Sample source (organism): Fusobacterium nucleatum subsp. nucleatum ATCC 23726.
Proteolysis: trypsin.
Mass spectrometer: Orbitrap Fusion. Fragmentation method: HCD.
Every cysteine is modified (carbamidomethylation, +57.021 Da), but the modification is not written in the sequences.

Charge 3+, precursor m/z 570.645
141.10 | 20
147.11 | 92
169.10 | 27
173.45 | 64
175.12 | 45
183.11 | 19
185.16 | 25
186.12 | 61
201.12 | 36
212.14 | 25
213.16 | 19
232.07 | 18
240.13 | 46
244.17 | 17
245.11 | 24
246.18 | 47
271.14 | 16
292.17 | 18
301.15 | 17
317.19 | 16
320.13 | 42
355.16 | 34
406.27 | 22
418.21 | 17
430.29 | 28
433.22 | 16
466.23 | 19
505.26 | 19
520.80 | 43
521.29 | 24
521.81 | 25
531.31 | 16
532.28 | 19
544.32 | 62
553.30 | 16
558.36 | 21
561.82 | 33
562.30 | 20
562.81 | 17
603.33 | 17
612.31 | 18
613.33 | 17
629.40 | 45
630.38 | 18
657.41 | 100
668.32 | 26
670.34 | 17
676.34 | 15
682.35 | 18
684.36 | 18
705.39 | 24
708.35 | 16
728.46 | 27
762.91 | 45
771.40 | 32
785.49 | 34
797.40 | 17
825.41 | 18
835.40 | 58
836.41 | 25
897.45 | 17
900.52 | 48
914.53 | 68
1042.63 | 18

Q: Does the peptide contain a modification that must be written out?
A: No modifications to list.

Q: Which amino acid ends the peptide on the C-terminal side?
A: K, lysine.

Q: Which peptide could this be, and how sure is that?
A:
  GKDGFYKGEVAQAIVK (0.99)

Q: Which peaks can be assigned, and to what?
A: y1 (147.11), b2-NH3 (169.10), b2 (186.12), y2 (246.18), internal AQA (271.14), b3 (301.15), internal DGF (320.13), b8-H2O++ (418.21), y10++ (521.81), y5 (558.36), y6 (629.40), b6 (668.32), b13++ (676.34), y13++ (705.39), y7 (728.46), y14++ (762.91), b8-H2O (835.40), y9 (914.53), y10 (1042.63)